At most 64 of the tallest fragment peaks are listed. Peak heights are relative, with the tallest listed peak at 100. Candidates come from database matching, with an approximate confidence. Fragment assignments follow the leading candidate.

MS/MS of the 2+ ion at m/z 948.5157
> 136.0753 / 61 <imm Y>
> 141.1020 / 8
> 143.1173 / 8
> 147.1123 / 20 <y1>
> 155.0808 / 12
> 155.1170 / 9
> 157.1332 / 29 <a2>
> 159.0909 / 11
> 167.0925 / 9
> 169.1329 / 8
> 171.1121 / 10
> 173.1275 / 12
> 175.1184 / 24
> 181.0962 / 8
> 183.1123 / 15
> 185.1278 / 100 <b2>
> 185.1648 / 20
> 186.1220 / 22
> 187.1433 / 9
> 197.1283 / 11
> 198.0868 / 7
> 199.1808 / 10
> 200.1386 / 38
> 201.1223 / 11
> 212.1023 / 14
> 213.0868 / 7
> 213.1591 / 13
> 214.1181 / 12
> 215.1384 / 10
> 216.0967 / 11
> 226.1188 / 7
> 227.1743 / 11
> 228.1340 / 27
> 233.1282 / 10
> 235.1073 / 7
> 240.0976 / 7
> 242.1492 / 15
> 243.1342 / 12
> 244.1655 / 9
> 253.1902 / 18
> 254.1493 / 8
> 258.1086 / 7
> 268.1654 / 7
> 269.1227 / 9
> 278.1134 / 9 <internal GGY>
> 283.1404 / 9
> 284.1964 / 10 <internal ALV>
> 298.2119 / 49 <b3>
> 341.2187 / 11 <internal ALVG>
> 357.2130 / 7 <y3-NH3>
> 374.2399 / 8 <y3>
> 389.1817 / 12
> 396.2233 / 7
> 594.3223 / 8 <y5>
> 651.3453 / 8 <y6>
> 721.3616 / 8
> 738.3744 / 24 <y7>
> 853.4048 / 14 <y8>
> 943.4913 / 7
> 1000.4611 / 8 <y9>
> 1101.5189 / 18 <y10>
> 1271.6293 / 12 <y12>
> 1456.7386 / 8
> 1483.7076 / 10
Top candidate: LALVGK(+43.01)GLTFDSGGYNIK (good)
Error: +0.8 ppm | Residues whose order the peaks leave open: L1-A2, V4-K6, G7-L8, G14-Y15, N16-I17

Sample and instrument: Proteins were proteolysed with trypsin. Fragmentation: HCD.